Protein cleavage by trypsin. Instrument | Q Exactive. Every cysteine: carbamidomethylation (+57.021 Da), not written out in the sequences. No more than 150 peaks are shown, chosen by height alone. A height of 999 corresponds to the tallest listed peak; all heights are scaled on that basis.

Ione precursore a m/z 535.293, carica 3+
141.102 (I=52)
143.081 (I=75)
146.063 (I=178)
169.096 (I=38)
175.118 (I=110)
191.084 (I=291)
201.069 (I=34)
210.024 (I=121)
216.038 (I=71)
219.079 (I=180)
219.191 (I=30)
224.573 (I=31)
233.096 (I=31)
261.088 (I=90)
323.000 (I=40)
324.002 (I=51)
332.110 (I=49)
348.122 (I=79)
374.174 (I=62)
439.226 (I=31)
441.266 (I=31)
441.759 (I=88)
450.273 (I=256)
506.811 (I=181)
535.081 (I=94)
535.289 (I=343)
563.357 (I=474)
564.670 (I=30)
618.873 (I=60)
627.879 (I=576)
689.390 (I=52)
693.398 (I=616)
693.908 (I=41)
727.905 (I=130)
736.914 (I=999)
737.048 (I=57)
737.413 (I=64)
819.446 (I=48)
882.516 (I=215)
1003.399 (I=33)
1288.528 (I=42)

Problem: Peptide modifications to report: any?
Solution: No reportable modification.

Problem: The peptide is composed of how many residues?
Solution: A total of 14 residues.

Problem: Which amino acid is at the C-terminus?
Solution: It is arginine (R).

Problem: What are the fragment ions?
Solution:
m/z 736.914: y13++
m/z 693.398: y12++
m/z 627.879: y11++
m/z 563.357: y10++
m/z 535.289: parent+++
m/z 191.084: a2
m/z 450.273: y8++
m/z 882.516: y8-NH3
m/z 506.811: y9++
m/z 219.079: b2
m/z 727.905: y13-H2O++
m/z 175.118: y1
m/z 261.088: internal ME
m/z 441.759: y8-NH3++
m/z 348.122: internal SME
m/z 737.413: y13++ M+1
m/z 374.174: internal MEL
m/z 618.873: y11-H2O++
m/z 332.110: b3-H2O
m/z 201.069: b2-H2O
m/z 233.096: internal ME-CO
m/z 441.266: y8-H2O++

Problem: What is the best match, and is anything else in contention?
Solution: MSMELLPLRTAVSR, 0.99

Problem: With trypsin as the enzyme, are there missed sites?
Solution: 1: after R9.

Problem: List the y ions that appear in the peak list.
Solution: y1, y8, y9, y10, y11, y12 and y13.

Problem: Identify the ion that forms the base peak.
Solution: It is y13++ at m/z 736.914: the last 13 residues (SMELLPLRTAVSR), charge 2+.

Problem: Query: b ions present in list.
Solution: b2.